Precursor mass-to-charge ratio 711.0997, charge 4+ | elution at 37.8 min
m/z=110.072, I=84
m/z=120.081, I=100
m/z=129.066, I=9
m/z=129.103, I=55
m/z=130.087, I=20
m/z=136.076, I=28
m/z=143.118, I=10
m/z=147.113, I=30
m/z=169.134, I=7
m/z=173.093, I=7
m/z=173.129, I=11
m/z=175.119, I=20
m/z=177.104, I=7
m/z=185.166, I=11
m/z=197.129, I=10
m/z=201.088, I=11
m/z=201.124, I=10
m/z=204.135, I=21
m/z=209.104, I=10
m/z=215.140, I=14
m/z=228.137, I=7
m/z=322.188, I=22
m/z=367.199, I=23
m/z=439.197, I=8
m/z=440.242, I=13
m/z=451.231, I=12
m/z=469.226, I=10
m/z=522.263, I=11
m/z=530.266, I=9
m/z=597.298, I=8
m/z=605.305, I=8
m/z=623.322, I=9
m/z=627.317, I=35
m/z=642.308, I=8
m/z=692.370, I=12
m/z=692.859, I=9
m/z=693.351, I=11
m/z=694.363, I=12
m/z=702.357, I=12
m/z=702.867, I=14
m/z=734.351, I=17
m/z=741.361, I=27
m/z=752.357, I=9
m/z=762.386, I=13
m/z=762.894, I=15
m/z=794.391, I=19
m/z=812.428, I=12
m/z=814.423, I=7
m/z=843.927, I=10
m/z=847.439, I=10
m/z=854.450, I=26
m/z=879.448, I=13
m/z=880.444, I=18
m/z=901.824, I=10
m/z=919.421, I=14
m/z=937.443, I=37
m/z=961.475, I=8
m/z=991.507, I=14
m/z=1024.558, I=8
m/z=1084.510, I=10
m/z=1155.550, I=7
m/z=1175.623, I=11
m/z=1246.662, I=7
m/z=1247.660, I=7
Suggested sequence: EAIHATEQGFAVGM[+15.9949]HAALHINPYYGK, very high, 99%
Error: -0.3 ppm
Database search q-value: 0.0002
Order taken from the database: E1-A2, I3-H4, Q8-G9, G13-M14, A17-L18
Ions assigned:
imm H 110.072
imm F 120.081
y1-H2O 129.103
y1-NH3 130.087
imm Y 136.076
y1 147.113
a2 173.093
b2 201.088
y2 204.135
internal HA 209.104
internal IN 228.137
internal AIH 322.188
y3 367.199
internal HATE 439.197
b4 451.231
b9²⁺ 469.226
b5 522.263
y4 530.266
b6-H2O 605.305
b6 623.322
y5 627.317
y12²⁺ 692.370
b7-H2O 734.351
y6 741.361
b7 752.357
y14²⁺ 794.391
y15²⁺ 843.927
y7 854.450
y16²⁺ 879.448
b9-H2O 919.421
b9 937.443
y8 991.507
b10 1084.510
b11 1155.550
y10 1175.623
y11 1246.662
y11+i 1247.660

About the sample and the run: The proteins had been digested by trypsin. Note that fragmentation was by HCD.